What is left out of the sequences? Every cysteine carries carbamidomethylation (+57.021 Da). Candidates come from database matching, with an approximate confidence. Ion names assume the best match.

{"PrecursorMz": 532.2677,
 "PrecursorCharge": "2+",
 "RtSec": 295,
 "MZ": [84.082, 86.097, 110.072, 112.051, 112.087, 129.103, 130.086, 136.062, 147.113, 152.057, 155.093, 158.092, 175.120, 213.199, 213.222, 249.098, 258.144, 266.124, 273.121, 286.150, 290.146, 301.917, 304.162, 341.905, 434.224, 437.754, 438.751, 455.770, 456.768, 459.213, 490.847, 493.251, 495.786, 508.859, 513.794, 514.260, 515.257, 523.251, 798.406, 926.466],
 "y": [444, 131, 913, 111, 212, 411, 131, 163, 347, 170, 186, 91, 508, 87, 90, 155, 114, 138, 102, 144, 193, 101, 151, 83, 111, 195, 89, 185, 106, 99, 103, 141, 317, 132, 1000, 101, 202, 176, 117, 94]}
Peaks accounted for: immonium K-17 at 84.08 | immonium L/I at 86.10 | immonium H at 110.07 | y1-18 at 129.10 | y1-17 at 130.09 | y1 at 147.11 | b2-17 at 249.10 | y2-18 at 258.14 | b2 at 266.12 | y4 at 434.22 | b8^2 at 459.21 | b4 at 493.25 | y7 at 798.41 | y8 at 926.47
Candidates: {"HQNIHTGEK": 0.99}
PTMs: none | Monoisotopic mass: 1062.5207 Da | Precursor error: +0.2 ppm | Matched intensity: 40% | Backbone bonds with an ion: 5 of 8 | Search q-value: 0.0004 | Stretches of unproven order: N3-I4, T6-E8

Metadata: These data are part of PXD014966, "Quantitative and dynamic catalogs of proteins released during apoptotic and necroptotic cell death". Sample organism: Homo sapiens. Sample conditions: treatment: vehicle (DMSO); time: 7 h; method: label-free. The protease used was trypsin. The fragmentation method was HCD.